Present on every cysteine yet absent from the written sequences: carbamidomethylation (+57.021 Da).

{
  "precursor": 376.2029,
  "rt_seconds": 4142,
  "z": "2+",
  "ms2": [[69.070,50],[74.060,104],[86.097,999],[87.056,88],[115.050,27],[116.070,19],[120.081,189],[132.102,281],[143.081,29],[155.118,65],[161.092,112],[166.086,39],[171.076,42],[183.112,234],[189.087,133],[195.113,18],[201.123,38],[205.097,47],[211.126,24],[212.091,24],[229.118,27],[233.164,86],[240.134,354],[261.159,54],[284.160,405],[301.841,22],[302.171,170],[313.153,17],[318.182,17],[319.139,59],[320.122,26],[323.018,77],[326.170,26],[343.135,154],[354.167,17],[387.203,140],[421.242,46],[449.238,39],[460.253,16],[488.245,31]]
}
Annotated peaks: 132.102 (y1), 189.087 (b2), 302.171 (b3), 449.238 (b4), 229.118 (y2-NH3), 171.076 (b2-H2O), 284.160 (b3-H2O), 488.245 (b5-H2O), 74.060 (a1), 161.092 (a2), 421.242 (a4), 183.112 (int SI-H2O), 201.123 (int SI), 205.097 (int FG), 233.164 (int IF-CO), 261.159 (int IF), 318.182 (int IFG), 319.139 (int FGN), 86.097 (L/I immonium), 87.056 (N immonium), 120.081 (F immonium)
Peptide matches:
1. TSIFGNL, weak, 45%
2. TSLFGNL, weak, 45%
I/L variants: identical fragment masses.
Precursor neutral mass: 750.391 Da

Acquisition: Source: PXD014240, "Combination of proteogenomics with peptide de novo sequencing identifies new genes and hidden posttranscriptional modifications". Sample origin: Sordaria macrospora. Recorded for this sample: strain: R19027 (wild type); genotype: wild type; genome: PRJNA391581; material: mycelium; time: 7 days; medium: BMM liquid medium; method: trypsin digestion, pH 8. For digestion, trypsin was used.